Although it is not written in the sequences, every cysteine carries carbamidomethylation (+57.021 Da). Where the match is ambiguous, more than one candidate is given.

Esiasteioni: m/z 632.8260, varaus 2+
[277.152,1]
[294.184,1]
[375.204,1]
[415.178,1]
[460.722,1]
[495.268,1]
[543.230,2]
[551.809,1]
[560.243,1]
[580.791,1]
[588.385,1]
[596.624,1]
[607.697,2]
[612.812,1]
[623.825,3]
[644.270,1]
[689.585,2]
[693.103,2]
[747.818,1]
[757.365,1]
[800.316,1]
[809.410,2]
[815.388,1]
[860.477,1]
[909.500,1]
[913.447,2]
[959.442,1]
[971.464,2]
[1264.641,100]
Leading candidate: unidentified
Precursor neutral mass: 1263.637 Da

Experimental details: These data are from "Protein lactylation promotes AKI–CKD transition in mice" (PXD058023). Organism of origin: Mus musculus. Sample details: material: kidney. Digest: trypsin. MS used: timsTOF Pro. Fragment m/z values are singly charged equivalents where a charge could be assigned, and as recorded otherwise.